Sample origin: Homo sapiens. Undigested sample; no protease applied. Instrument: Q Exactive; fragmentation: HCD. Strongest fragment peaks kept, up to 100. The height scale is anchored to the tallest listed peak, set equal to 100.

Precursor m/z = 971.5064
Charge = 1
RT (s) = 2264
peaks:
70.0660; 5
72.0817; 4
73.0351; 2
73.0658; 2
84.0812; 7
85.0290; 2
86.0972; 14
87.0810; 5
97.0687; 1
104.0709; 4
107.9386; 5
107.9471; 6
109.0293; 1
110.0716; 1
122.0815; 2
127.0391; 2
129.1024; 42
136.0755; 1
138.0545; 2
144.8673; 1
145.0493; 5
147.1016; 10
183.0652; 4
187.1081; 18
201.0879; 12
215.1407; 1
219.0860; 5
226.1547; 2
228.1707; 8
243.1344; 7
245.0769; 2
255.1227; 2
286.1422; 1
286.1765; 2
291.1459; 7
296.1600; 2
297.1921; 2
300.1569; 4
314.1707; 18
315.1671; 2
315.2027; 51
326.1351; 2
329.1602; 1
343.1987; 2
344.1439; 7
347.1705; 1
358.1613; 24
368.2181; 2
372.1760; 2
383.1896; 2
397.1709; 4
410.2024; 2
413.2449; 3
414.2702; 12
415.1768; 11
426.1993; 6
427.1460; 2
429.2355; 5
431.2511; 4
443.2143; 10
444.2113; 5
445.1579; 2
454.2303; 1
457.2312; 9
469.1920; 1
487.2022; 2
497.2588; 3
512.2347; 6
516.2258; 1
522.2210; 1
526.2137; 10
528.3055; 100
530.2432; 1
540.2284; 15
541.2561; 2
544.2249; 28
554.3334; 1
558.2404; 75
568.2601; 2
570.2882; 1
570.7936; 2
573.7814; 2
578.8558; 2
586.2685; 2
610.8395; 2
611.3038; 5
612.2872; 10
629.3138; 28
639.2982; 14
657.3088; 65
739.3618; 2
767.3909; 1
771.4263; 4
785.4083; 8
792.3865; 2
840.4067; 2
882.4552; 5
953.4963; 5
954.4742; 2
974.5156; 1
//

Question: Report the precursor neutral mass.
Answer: First m/z − 1.00728, then × 1: 970.499 Da.

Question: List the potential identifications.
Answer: {"AEIEDVKPA": 0.99}

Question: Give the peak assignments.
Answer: 558.2404 [b5], 657.3088 [b6], 315.2027 [y3], 629.3138 [a6], 358.1613 [int. IED], 187.1081 [y2], 314.1707 [b3], 540.2284 [b5-H2O], 86.0972 [L/I immonium], 639.2982 [b6-H2O], 201.0879 [b2], 414.2702 [y4], 443.2143 [b4], 457.2312 [int. IEDV], 228.1707 [int. VK], 785.4083 [b7], 344.1439 [int. EDV], 84.0812 [K-NH3 immonium], 243.1344 [int. EI], 882.4552 [b8], 70.0660 [P immonium], 953.4963 [prec-H2O], 72.0817 [V immonium], 771.4263 [y7], 286.1765 [a3], 343.1987 [int. DVK], 487.2022 [int. EIED], 954.4742 [prec-NH3], 326.1351 [int. EDV-H2O], 372.1760 [int. EIE], 245.0769 [int. ED], 297.1921 [y3-H2O], 226.1547 [int. KP], 215.1407 [int. EI-CO], 767.3909 [b7-H2O], 530.2432 [a5]

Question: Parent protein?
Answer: NADH dehydrogenase [ubiquinone] 1 alpha subcomplex subunit 9, mitochondrial (NDUFA9, Q16795), residues 364 to 372.

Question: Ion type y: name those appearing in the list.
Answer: y2, y3, y4 and y7.

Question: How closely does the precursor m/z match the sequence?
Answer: The computed m/z is 971.5044; the error is therefore +2.1 ppm.